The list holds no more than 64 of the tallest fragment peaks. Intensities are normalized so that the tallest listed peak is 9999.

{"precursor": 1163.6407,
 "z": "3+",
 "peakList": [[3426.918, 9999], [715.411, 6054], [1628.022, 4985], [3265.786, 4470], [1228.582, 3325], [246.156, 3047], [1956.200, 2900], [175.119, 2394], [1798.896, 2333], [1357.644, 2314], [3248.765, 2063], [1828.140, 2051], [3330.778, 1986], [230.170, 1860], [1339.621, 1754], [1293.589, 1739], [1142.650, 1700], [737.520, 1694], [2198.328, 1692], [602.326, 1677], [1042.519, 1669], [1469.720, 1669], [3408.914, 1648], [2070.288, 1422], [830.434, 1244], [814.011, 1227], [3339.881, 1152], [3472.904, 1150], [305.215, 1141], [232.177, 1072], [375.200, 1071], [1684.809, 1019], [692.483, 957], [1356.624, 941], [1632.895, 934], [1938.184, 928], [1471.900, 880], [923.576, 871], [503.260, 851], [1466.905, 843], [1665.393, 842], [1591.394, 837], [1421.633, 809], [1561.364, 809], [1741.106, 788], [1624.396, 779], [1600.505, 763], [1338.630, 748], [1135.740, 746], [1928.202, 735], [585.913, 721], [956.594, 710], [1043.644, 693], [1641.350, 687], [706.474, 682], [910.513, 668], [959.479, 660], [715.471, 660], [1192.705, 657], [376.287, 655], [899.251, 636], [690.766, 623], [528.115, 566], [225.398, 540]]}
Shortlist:
* (tmtpro)-K(tmtpro)K(tmtpro)LETDISQIQGEM(ox)EDIVQEAR (prob. 99%)
Chemical formula: C131[13C]21H257N33[15N]6O50S | Precursor mass error: -0.3 ppm | Matched intensity: 41% | Backbone bonds with an ion: 14 of 21 | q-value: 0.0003 | Precursor neutral mass: 3487.900 Da | Stretches of unproven order: K2-E4, T5-D6, I10-M14
Marked peaks: 715.411 (y6+); 1628.022 (b6+); 1228.582 (y11-CH4SO+); 246.156 (y2+); 1956.200 (b9+); 175.119 (y1+); 1828.140 (b8+); 737.520 (b1+); 602.326 (y5+); 1042.519 (y9-CH4SO+); 1469.720 (y13-CH4SO+); 830.434 (y7+); 305.215 (whole tag); 375.200 (y3+); 1684.809 (y15-CH4SO+); 1938.184 (b9-H2O+); 503.260 (y4+); 1741.106 (b7+); 1928.202 (a9+); 706.474 (b4++); 959.479 (y8+)

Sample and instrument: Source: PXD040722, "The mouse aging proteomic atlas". organism=Mus musculus. Experimental condition: strain: C57BL/6J; genotype: wild type; mixed in run: ages 6, 15, 24 and 30 months. The peptides come from proteins digested with trypsin. Instrument = Orbitrap Fusion Lumos.